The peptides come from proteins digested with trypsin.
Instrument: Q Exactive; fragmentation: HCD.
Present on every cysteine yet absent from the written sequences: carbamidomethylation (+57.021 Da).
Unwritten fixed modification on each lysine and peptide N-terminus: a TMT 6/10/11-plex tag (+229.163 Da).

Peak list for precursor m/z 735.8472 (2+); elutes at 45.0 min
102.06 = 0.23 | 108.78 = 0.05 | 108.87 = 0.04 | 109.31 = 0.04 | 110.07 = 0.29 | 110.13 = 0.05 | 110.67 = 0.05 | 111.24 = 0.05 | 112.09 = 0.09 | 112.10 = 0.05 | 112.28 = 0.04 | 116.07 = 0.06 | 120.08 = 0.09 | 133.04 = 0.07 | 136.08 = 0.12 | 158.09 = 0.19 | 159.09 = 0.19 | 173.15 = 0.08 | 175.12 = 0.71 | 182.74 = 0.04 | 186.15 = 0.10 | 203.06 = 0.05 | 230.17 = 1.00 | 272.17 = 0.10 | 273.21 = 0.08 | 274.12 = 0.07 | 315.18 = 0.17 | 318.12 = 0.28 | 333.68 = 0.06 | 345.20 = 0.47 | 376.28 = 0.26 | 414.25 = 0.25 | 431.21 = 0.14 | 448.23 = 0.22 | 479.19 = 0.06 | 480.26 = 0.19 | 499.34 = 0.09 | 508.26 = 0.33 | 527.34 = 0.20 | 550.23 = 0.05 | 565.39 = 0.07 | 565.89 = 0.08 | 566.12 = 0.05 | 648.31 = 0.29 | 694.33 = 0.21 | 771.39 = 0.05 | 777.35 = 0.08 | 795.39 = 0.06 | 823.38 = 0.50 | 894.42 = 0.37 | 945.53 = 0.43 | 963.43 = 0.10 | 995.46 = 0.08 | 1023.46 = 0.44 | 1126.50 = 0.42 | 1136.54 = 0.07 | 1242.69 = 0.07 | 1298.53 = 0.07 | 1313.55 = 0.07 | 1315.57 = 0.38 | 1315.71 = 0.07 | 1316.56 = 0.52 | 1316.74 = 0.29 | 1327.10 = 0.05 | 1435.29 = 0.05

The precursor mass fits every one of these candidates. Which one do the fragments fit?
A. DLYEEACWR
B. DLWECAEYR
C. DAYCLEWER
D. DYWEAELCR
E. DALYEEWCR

D, DYWEAELCR. b and y ion matches: 3 for A, 3 for B, 3 for C, 13 for D and 4 for E.

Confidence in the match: 0.99
Ion assignments: 102.06 immonium E, 112.09 immonium R-NH3, 133.04 immonium C(cam), 136.08 immonium Y, 158.09 y1-NH3, 159.09 immonium W, 175.12 y1, 230.17 tag ion, 274.12 internal LC, 318.12 y2-NH3, 345.20 b1, 431.21 y3-NH3, 448.23 y3, 479.19 internal YWE, 480.26 a2, 508.26 b2, 550.23 internal YWEA, 648.31 y5, 694.33 b3, 777.35 y6, 795.39 a4, 823.38 b4, 894.42 b5, 963.43 y7, 995.46 a6, 1023.46 b6, 1126.50 y8, 1136.54 b7